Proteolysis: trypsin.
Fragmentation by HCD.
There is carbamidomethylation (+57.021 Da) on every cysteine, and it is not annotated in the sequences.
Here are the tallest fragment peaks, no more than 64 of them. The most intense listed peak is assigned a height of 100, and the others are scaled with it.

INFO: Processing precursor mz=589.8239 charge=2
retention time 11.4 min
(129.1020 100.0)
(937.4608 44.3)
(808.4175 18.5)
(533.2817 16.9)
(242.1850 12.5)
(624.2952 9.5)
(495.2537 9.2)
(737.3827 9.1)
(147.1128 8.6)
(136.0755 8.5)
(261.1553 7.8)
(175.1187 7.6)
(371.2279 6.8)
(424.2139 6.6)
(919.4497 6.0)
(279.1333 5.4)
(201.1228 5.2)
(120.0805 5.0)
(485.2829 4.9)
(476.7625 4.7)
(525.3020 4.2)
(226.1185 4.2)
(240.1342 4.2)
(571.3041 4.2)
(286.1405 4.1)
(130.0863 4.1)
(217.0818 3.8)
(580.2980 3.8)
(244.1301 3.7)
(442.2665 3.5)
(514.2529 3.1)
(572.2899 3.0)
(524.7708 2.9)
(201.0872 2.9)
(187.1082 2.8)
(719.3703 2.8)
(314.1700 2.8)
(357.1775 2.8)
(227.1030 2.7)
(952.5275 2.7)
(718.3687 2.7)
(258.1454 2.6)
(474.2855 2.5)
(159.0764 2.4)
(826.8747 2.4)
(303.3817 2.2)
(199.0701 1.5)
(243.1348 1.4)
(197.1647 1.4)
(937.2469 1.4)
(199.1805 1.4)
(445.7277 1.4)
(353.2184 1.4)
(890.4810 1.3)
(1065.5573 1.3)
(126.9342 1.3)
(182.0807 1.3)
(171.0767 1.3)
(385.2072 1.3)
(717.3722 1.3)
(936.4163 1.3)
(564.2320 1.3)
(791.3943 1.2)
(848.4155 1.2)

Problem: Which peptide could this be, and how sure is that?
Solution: LKEAIEAYNK (high, 99%)

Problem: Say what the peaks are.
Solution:
mz,ion
129.1020,y_1-H2O
130.0863,y_1-NH3
136.0755,Y immonium
147.1128,y_1
201.0872,internal EA
240.1342,internal KE-H2O
242.1850,b_2
243.1348,internal IE
244.1301,y_2-NH3
258.1454,internal KE
261.1553,y_2
314.1700,internal EAI
353.2184,b_3-H2O
371.2279,b_3
385.2072,internal AIEA
424.2139,y_3
442.2665,b_4
495.2537,y_4
524.7708,y_9-NH3++
533.2817,y_9++
624.2952,y_5
719.3703,y_6-H2O
737.3827,y_6
791.3943,y_7-NH3
808.4175,y_7
919.4497,y_8-H2O
937.4608,y_8
1065.5573,y_9

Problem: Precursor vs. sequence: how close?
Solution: The m/z should be 589.8244 in theory, so the error is -0.9 ppm.

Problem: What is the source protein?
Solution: Stress-induced-phosphoprotein 1 (STIP1, A0A2B4SGF0), residues 324 to 333.

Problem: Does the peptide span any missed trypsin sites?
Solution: Cleavage did not occur after K2; the total is 1.